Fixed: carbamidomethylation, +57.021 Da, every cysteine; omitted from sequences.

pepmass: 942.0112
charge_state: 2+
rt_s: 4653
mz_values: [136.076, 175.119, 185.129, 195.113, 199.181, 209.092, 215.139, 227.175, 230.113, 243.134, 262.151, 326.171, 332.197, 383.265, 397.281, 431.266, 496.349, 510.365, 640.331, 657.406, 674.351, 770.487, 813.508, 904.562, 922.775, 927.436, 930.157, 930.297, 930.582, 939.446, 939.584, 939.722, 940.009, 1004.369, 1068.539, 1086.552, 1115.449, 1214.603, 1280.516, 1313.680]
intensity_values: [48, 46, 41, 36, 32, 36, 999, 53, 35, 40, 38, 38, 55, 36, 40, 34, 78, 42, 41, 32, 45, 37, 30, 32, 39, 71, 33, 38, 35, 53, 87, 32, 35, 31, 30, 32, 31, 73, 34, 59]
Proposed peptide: ALFVENPDSIAGVILEPV - probable
Mods: none
Chemical formula: C87H139N19O27
Monoisotopic mass: 1882.0088 Da
Backbone bonds with an ion: 8 of 17
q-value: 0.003
From protein: Glutamate-1-semialdehyde 2,1-aminomutase (hemL, Q55665)
Residues: 197-214
Residues the ladder does not order: A1-L2, E5-N6, P7-I10, A11-G12, I14-E16, P17-V18
Annotated peaks: 215.139: y2+, 185.129: b2+, 332.197: b3+, 431.266: b4+, 674.351: b6+, 1086.552: b10+, 1214.603: b12+, 1313.680: b13+, 326.171: y3-H2O+, 1068.539: b10-H2O+, 199.181: IL-CO internal, 227.175: IL internal, 243.134: LE internal, 383.265: GVIL internal

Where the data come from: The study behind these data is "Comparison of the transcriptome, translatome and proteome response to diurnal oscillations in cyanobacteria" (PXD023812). Sample source (organism): Synechocystis sp. PCC 6803 substr. GT-I. Bead-beating lysis in 8 M urea/TEAB, DTT/CAA reduction-alkylation, Lys-C then trypsin digestion, C18 Sep-Pak cleanup; nanoLC on 50 cm C18 column, 90 min gradient, Q Exactive HF data-dependent Top 8 acquisition. Conditions of this sample: strain: PCC 6803 substrain GT-I; material: cells; medium: BG-11; setting: turbidostat photobioreactor, artificial day-night light regime, 7% CO2. Proteolysis was carried out with trypsin. The instrument in this experiment was Q Exactive HF; ions were fragmented by HCD.